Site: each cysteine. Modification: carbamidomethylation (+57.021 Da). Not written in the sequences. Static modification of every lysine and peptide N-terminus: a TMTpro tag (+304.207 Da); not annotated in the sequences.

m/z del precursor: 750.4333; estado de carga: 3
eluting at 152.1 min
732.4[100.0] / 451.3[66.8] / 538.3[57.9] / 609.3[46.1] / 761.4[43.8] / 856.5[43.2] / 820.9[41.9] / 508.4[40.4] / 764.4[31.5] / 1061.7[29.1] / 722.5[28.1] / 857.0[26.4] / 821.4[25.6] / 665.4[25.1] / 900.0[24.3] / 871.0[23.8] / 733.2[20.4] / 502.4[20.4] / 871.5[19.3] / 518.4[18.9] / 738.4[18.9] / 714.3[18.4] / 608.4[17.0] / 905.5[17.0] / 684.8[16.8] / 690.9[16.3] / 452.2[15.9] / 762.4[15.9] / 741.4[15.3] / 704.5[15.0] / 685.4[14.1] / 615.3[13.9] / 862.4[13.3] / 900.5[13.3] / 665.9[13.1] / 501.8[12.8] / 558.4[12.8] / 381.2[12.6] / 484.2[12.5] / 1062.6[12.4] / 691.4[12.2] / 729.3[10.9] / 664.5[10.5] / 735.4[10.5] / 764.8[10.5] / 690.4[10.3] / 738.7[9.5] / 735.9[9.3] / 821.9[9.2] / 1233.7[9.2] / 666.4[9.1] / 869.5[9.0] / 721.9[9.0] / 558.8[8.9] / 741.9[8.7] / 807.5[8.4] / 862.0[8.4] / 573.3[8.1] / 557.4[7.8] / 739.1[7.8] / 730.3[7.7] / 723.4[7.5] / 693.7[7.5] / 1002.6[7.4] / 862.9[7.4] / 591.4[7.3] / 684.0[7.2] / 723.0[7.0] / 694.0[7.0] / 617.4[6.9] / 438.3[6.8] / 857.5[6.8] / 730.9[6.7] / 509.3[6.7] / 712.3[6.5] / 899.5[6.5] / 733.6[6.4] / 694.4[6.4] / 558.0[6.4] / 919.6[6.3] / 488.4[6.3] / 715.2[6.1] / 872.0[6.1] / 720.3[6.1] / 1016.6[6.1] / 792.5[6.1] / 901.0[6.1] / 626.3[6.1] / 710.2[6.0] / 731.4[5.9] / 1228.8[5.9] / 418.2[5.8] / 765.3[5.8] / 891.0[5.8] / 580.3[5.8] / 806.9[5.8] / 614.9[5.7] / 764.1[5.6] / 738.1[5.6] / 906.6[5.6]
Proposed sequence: M(ox)LQLVGVTAM(ox)FIASK
Est. probability: 0.99
Competing matches: nothing close
Chemical formula: C89[13C]14H175N19[15N]4O27S2
Calculated monoisotopic mass: 2248.2820 Da
Mass error: -1.8 ppm
Bonds covered: 9 of 14
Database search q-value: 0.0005
From protein: G2/mitotic-specific cyclin-B1 (CCNB1, P14635)
Residues: 243-257
Order not shown by the fragments: L2-V5, G6-V7, T8-A9
Explained peaks:
451.3	y1
538.3	y2
609.3	y3
722.5	y4
869.5	y5
1016.6	y6
899.5	y14++
905.5	b5
1061.7	b7
1233.7	b9
617.4	b9++
690.9	b10++
764.4	b11++
820.9	b12++
856.5	b13++
591.4	y3-H2O
608.4	b9-H2O++
665.4	a3
906.6	b5 M+1
1062.6	b7 M+1

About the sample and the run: Sampled organism(s): Homo sapiens. Proteins were digested with trypsin. Peptide fragmentation: CID. MS2 resolution: low (0.5 m/z tolerance).